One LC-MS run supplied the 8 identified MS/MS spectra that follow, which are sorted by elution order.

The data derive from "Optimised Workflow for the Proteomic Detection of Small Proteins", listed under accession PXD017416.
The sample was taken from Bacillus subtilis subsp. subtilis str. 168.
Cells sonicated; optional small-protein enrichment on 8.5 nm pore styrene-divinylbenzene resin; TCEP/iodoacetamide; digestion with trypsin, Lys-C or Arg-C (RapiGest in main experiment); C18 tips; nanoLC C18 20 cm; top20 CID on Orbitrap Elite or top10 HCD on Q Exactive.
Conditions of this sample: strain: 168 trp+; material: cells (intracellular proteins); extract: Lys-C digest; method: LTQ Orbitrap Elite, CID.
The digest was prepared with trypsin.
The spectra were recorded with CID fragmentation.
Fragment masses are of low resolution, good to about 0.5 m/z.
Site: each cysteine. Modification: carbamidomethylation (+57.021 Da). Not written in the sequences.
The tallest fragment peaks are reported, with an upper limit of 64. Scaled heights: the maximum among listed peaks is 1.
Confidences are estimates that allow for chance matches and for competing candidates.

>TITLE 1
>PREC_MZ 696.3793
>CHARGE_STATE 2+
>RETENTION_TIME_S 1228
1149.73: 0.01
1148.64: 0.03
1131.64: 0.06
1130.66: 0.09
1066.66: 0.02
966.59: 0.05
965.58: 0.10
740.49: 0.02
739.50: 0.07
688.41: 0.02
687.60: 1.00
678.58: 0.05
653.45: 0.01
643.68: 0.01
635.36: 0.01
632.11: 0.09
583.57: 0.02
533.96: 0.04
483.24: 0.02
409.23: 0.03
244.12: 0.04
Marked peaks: 244.12: y2, 409.23: b4-18, 533.96: y9(2+), 632.11: y11(2+), 635.36: b6-18, 653.45: b6, 687.60: precursor-18(2+), 739.50: y6, 740.49: y6 13C, 965.58: y8, 966.59: y8 13C, 1066.66: y9, 1130.66: b10-18
Peptide call: EPVTPEPRIEPK (almost certain, 99%)

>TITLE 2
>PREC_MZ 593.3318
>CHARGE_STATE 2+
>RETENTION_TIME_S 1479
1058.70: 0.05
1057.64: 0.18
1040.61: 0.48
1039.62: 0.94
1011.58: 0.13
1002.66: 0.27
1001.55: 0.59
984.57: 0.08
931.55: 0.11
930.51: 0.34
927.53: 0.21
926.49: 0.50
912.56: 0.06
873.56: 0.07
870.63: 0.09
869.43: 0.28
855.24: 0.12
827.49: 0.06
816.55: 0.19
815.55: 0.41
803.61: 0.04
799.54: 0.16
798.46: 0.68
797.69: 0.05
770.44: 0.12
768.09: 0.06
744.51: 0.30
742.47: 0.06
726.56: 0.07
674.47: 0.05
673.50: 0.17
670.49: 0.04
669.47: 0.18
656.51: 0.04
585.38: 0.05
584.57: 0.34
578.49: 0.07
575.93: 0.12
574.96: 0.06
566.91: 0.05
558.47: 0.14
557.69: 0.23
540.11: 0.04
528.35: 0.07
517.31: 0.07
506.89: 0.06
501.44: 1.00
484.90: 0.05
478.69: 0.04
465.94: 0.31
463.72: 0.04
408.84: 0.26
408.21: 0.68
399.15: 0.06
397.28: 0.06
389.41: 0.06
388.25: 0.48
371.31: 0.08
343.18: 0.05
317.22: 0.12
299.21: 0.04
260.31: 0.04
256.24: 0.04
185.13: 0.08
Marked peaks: 185.13: b2, 256.24: b3, 260.31: y2, 299.21: y3-18, 317.22: y3, 343.18: a4, 371.31: b4 or y4-17, 388.25: y4, 389.41: y4 13C, 408.21: y8(2+), 465.94: y9(2+), 501.44: y10(2+), 517.31: y5, 584.57: precursor-18(2+), 656.51: y6-17, 669.47: b7, 670.49: b7 13C, 673.50: y6, 674.47: y6 13C, 726.56: y7-18, 744.51: y7, 770.44: a8, 798.46: b8, 799.54: b8 13C, 815.55: y8, 816.55: y8 13C, 869.43: b9, 870.63: b9 13C, 912.56: y9-18, 926.49: b10, 927.53: b10 13C, 930.51: y9, 931.55: y9 13C, 984.57: y10-17, 1001.55: y10, 1002.66: y10 13C, 1011.58: a11, 1039.62: b11, 1040.61: b11 13C
Peptide call: ALADAAREAGLK (almost certain, 99%)

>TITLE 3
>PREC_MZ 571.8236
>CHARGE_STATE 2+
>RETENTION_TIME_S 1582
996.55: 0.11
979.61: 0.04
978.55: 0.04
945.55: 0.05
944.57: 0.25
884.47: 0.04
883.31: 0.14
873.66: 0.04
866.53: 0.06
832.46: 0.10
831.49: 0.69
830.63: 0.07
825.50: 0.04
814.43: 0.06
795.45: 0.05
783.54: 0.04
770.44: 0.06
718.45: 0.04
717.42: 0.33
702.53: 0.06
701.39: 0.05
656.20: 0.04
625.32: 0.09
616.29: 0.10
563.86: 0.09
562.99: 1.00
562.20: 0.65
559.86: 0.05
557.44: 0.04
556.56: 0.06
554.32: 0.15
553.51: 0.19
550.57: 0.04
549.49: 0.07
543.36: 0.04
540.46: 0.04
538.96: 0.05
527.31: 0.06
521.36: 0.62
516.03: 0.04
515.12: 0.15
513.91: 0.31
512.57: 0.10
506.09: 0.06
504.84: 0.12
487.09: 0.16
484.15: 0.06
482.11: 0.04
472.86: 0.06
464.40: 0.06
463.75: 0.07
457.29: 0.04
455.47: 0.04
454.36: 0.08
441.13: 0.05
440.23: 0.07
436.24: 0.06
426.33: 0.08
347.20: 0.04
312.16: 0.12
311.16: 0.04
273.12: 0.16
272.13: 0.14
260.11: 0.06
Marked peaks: 260.11: y2, 312.16: b3, 426.33: b4, 521.36: y9(2+), 527.31: b5, 562.99: precursor-18(2+), 616.29: y5, 717.42: y6, 718.45: y6 13C, 770.44: b7, 814.43: y7-17, 831.49: y7, 832.46: y7 13C, 866.53: b8-17, 944.57: y8, 945.55: y8 13C, 978.55: b9-18, 979.61: b9-17, 996.55: b9
Peptide call: TPINTENIIK (almost certain, 99%)

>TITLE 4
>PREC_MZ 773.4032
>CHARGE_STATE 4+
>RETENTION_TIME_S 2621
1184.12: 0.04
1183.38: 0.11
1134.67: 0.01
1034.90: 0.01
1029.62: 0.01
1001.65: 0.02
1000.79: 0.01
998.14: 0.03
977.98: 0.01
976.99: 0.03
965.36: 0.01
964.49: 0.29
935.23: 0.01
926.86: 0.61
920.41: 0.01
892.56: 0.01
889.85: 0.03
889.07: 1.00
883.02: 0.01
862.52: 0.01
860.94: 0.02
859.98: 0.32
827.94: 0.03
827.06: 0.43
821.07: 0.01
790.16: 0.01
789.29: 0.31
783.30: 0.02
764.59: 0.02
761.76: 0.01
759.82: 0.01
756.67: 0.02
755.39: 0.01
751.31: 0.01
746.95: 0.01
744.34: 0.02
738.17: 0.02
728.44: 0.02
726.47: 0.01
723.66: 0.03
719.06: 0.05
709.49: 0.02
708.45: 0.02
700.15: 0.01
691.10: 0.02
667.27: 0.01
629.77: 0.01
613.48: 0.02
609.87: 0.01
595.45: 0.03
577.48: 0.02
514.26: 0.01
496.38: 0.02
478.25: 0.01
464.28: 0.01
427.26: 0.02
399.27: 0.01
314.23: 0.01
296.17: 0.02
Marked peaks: 296.17: b3-18, 595.45: b6-18, 708.45: b7-18, 789.29: y21(3+), 827.06: y22(3+) or b16-18(2+), 859.98: y23(3+), 889.07: y24(3+), 926.86: y16(2+) or y25(3+), 964.49: y8, 965.36: y8 13C, 998.14: y27(3+), 1183.38: y21(2+)
Peptide call: VTIISVIPSIDTGVCDAQTRRFNEEAAK (highly likely, 90%)

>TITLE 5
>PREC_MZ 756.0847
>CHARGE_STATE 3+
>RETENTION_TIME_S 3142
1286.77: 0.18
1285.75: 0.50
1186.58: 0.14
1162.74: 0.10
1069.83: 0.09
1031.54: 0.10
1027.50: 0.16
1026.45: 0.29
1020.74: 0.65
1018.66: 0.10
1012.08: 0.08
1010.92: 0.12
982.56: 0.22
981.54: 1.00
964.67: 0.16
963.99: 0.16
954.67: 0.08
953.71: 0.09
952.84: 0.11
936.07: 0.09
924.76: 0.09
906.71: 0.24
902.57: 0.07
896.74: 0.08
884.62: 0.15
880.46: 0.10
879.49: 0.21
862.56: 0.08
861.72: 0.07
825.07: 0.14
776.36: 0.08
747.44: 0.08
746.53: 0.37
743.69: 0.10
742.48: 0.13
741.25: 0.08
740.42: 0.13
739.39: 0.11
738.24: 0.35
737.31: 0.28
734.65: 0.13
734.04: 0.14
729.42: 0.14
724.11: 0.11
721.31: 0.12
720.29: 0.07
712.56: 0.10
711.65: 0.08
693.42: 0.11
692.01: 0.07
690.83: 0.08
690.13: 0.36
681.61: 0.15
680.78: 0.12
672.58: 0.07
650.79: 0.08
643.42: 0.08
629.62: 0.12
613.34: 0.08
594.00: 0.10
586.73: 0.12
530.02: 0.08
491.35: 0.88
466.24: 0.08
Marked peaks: 491.35: y8(2+), 530.02: b8(2+), 594.00: b10(2+), 643.42: b11(2+), 720.29: y6-17, 737.31: y6, 776.36: y13(2+), 884.62: y7, 906.71: y15(2+), 963.99: y16(2+), 981.54: y8, 982.56: y8 13C, 1020.74: y17(2+), 1186.58: b10, 1285.75: b11, 1286.77: b11 13C
Peptide call: LLIDNFRWAGVPFYIRTGK (almost certain, 99%)

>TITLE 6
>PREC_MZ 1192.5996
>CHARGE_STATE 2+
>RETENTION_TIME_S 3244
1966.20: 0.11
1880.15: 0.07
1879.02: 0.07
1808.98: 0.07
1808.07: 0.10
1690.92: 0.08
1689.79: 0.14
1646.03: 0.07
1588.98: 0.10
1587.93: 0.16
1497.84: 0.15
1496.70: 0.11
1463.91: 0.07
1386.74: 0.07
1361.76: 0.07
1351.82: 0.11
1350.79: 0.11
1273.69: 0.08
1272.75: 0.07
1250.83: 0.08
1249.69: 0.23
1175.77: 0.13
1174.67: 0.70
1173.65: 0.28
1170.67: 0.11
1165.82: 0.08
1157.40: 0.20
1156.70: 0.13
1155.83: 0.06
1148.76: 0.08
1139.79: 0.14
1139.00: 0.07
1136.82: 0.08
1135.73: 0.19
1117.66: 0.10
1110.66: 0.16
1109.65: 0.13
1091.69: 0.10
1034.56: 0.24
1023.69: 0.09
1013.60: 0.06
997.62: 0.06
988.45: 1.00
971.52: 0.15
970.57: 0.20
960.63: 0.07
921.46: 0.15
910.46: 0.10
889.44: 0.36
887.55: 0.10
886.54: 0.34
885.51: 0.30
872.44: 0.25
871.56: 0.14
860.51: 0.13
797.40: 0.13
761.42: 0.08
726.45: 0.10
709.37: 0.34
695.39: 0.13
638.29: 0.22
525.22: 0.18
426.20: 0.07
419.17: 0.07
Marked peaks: 419.17: b3, 695.39: b5, 797.40: y9, 910.46: y10, 921.46: b7, 1023.69: y11, 1034.56: b8, 1117.66: b9-18, 1135.73: b9, 1136.82: b9 13C, 1249.69: y13, 1250.83: y13 13C, 1350.79: y14, 1351.82: y14 13C, 1361.76: b11, 1463.91: y15, 1587.93: b13, 1588.98: b13 13C, 1689.79: y17, 1690.92: y17 13C, 1808.07: b15, 1808.98: b15 13C, 1879.02: b16, 1880.15: b16 13C, 1966.20: y19
Peptide call: RFDYLPEITPELLGYAGSAGSK (highly likely, 90%)

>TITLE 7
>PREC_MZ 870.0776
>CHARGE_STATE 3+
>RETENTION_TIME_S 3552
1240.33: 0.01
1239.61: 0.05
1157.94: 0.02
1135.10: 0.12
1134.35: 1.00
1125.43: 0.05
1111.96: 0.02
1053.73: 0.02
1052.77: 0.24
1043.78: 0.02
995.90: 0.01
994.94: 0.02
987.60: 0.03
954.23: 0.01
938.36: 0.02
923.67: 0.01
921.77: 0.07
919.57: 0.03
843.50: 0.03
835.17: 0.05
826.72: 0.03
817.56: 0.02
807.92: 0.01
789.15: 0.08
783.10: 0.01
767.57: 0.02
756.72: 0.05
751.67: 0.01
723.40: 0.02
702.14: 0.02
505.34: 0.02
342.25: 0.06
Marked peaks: 342.25: y3, 756.72: b18(3+), 826.72: b20(3+), 843.50: b14(2+), 921.77: b15(2+), 987.60: a8, 1052.77: b17(2+), 1134.35: b18(2+)
Peptide call: ENMERPEELEDELARFDYPIL (highly likely, 90%)

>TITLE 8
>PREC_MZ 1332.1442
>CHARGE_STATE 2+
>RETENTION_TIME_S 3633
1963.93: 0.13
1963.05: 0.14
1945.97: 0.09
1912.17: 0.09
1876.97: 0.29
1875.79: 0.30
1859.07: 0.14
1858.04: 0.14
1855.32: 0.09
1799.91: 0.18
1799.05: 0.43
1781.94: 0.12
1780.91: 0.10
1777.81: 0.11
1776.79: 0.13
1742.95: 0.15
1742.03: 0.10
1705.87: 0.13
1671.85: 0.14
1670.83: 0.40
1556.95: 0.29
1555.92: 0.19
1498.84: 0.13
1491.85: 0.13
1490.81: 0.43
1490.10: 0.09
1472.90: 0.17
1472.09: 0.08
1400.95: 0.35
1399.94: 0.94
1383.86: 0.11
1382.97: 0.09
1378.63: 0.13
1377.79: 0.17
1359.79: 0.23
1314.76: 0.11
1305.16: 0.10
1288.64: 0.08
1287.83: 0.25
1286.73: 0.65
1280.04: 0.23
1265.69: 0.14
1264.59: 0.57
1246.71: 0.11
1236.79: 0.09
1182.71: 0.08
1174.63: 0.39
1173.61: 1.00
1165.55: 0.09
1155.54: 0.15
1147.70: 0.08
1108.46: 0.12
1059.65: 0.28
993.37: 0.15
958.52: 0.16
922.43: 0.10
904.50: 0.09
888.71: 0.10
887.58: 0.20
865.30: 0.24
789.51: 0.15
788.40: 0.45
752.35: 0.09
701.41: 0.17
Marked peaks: 701.41: y7, 752.35: b7, 788.40: y8, 789.51: y8 13C, 865.30: b8, 887.58: y9, 888.71: y9 13C, 904.50: b9-18, 922.43: b9, 958.52: y10, 993.37: b10, 1059.65: y11, 1108.46: b11, 1165.55: b12, 1173.61: y12, 1174.63: y12 13C, 1264.59: b13, 1265.69: b13 13C, 1286.73: y13, 1287.83: y13 13C, 1377.79: b14, 1378.63: b14 13C, 1399.94: y14, 1400.95: y14 13C, 1490.81: b15, 1491.85: b15 13C, 1498.84: y15, 1555.92: y16, 1670.83: y17, 1671.85: y17 13C, 1705.87: b17, 1742.03: y18, 1776.79: b18, 1777.81: b18 13C, 1781.94: y19-17, 1799.05: y19, 1799.91: y19 13C, 1858.04: b19-18, 1859.07: b19-18 13C, 1912.17: y20, 1945.97: b20-17, 1963.05: b20, 1963.93: b20 13C
Peptide call: DAAYAMELGADGVLLNTAVSGADDPVK (almost certain, 99%)